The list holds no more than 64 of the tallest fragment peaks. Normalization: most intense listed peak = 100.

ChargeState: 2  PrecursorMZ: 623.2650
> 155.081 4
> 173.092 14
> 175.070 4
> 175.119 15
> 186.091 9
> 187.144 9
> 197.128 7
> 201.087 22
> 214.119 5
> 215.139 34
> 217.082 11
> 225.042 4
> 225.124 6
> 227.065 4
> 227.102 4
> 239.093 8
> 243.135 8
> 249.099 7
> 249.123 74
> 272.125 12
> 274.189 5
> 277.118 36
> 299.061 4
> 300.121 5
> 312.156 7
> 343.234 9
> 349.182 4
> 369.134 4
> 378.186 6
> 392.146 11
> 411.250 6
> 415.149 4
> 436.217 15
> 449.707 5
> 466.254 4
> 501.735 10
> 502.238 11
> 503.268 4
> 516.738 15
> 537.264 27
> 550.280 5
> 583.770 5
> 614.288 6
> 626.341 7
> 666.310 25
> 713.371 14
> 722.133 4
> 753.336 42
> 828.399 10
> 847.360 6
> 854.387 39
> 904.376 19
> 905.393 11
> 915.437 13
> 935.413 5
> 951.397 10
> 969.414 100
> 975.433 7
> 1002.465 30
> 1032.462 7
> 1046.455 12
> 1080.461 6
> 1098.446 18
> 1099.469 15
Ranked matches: {"FEDTSETSSSR": 0.99}
PTMs: none | Elemental formula: C49H76N14O24 | Calculated monoisotopic mass: 1244.5157 Da | Precursor error: -0.2 ppm | Share of listed intensity explained: 50% | Cleavages seen: 9 of 10
Assigned peaks: 175.119: y1, 349.182: y3, 436.217: y4, 537.264: y5, 666.310: y6, 753.336: y7, 854.387: y8, 969.414: y9, 1098.446: y10, 277.118: b2, 392.146: b3, 951.397: y9-H2O, 249.123: a2, 175.070: int SS, 217.082: int DT
Further peaks fit a co-eluting peptide: ELSSDSSQHVR/2 at m/z 622.80, with 243.135: b2, 274.189: y2, 411.250: y3, 626.341: y5, 713.371: y6, 828.399: y7, 1002.465: y9

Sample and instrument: organism=Nicotiana benthamiana. Sample conditions: material: leaf; treatment: biotin labelling; time: 2 h; extract: streptavidin enrichment of biotinylated proteins. Digestion protease: trypsin. For these measurements the instrument was Q Exactive and fragmentation was done by HCD.